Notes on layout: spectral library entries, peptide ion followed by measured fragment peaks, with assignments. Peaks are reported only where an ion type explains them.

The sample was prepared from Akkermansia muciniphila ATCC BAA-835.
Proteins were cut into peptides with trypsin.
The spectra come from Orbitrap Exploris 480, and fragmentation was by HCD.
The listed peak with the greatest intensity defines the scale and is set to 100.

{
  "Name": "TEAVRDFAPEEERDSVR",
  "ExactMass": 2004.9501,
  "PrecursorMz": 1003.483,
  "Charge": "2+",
  "masses": [175.119, 361.219, 459.221, 476.247, 557.297, 632.336, 667.815, 672.334, 761.389, 823.371, 879.423, 879.929, 888.438, 888.943, 890.427, 916.428, 994.480, 994.977, 1116.539, 1245.562, 1316.618, 1334.638, 1374.630, 1432.618, 1449.653, 1450.660, 1530.736, 1645.749],
  "heights": [2, 11, 2, 4, 2, 2, 2, 7, 3, 2, 2, 2, 4, 5, 3, 3, 53, 100, 4, 3, 1, 4, 2, 1, 1, 2, 1, 2],
  "ann": ["y1", "y3", "y4-NH3", "y4", "b5", "y5", "y11 2+", "b6", "y6", "b14 2+", "y15-H2O 2+", "y15-NH3 2+", "y15 2+", "y15 2+ isotope", "b8", "b16 2+", "precursor-H2O 2+", "precursor-NH3 2+", "b10", "b11", "y11-H2O", "y11", "b12", "y12-NH3", "y12", "y12 isotope", "b13", "b14"]
}
Assignment confidence: 0.99

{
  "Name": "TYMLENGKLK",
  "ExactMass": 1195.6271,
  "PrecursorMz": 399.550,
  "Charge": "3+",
  "masses": [102.055, 104.053, 129.102, 130.086, 136.076, 147.113, 186.123, 215.139, 217.137, 237.123, 243.134, 245.132, 260.197, 265.118, 267.116, 295.111, 300.165, 335.698, 396.157, 401.245, 413.250, 445.314, 466.765, 559.356, 670.388, 688.399, 801.483, 932.522],
  "heights": [4, 26, 18, 5, 54, 9, 4, 5, 49, 100, 5, 10, 6, 14, 17, 6, 3, 4, 4, 12, 4, 10, 12, 26, 13, 53, 40, 5],
  "ann": ["imm(E)", "imm(M)", "y1-H2O", "y1-NH3", "imm(Y)", "y1", "internal GK", "internal LE-CO", "internal ML-CO", "a2", "internal LE", "internal ML", "y2", "b2", "internal YM-CO", "internal YM", "internal NGK", "y6-H2O 2+", "b3", "y7 2+", "internal NGKL", "y4", "y8 2+", "y5", "y6-H2O", "y6", "y7", "y8"]
}
Assignment confidence: 0.99

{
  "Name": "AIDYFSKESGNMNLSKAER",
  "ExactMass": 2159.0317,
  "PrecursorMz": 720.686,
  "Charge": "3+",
  "masses": [104.053, 120.081, 136.076, 157.133, 175.119, 185.128, 216.134, 251.102, 279.097, 300.155, 375.198, 426.165, 435.225, 463.219, 503.294, 590.326, 603.799, 620.968, 659.312, 668.319, 697.007, 697.338, 703.414, 714.687, 715.013, 732.367, 767.372, 775.883, 800.426, 817.452, 840.908, 849.418, 922.439, 930.950, 931.451, 948.491, 979.950, 988.464, 1119.563, 1206.590, 1212.553, 1335.633],
  "heights": [10, 8, 10, 100, 16, 31, 12, 14, 10, 42, 17, 6, 9, 7, 11, 46, 10, 10, 18, 13, 6, 8, 21, 6, 10, 18, 10, 44, 6, 28, 12, 38, 7, 19, 25, 10, 21, 64, 10, 17, 7, 14],
  "ann": ["imm(M)", "imm(F)", "imm(Y)", "a2", "y1", "b2", "internal SK", "internal DY-CO", "internal DY", "b3", "y3", "internal DYF", "a4", "b4", "y4", "y5", "y11 2+", "y16 3+", "y12-H2O 2+", "y12 2+", "y18 3+", "y18 3+ isotope", "y6", "precursor-H2O 3+", "precursor-NH3 3+", "y13 2+", "y14-NH3 2+", "y14 2+", "y7-NH3", "y7", "y15-NH3 2+", "y15 2+", "y16-NH3 2+", "y16 2+", "y16 2+ isotope", "y8", "y17-NH3 2+", "y17 2+", "y10", "y11", "b11", "y12"]
}
Assignment confidence: 0.99

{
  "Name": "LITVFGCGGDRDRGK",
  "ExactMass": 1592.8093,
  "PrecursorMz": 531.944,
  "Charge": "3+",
  "masses": [120.081, 129.102, 130.086, 147.113, 173.129, 199.181, 201.123, 227.176, 310.212, 328.224, 360.231, 502.229, 510.735, 575.264, 575.757, 584.270, 633.805, 675.321, 684.328, 740.873, 1003.439, 1150.509],
  "heights": [8, 17, 4, 7, 10, 34, 4, 10, 4, 4, 4, 2, 9, 3, 5, 33, 17, 12, 100, 9, 3, 2],
  "ann": ["imm(F)", "y1-H2O", "y1-NH3", "y1", "internal TV-CO", "a2", "internal TV", "b2", "b3-H2O", "b3", "y3", "y10-NH3 2+", "y10 2+", "y11-H2O 2+", "y11-NH3 2+", "y11 2+", "y12 2+", "y13-H2O 2+", "y13 2+", "y14 2+", "y10-NH3", "y11-NH3"]
}
Assignment confidence: 0.99